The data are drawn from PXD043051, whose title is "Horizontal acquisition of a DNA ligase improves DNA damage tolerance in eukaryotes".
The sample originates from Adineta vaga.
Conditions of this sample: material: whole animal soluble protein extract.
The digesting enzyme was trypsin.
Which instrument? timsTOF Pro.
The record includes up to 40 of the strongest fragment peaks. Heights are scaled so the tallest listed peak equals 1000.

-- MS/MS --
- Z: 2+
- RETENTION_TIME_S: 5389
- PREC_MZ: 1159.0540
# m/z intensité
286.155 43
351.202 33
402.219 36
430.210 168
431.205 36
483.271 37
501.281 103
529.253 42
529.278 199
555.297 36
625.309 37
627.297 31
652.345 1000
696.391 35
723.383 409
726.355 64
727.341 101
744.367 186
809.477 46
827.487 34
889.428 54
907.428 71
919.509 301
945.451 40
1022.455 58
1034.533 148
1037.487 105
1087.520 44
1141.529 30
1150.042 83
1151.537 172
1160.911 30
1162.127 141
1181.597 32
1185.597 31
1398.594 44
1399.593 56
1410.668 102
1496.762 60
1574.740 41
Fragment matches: y3 +GFK = 351.202, y5 +FG = 555.297, y6 +P = 652.345, y7 +A = 723.383, y9 +PV = 919.509, y10 +D = 1034.533, y11 +F = 1181.597, y13 +DN = 1410.668, y18(2+) = 1037.487, b4 = 430.210, b5 +V = 529.278, b7 +NT = 744.367, b8 +Y = 907.428, b9 +D = 1022.455, b12 +NFD = 1398.594, b6-18 = 625.309, b7-18 = 726.355, b7-17 = 727.341, b8-18 = 889.428, a5 = 501.281, prec-18(2+) = 1150.042, internal VW = 286.155, b12 13C = 1399.593
Best candidate: GSVWVNTYDNFDPVAPFGGFK
Certainty: 99%
Other contenders: none in contention
Modifications: none
Formula: C110H149N25O31
Mass error: +3.6 ppm
Share of listed intensity explained: 79%
Bond coverage: 13 of 20
Measured neutral mass: 2316.093 Da
Order not fixed by the main ion series: G1-V3, N6-T7, P13-V14, F17-G18, G19-K21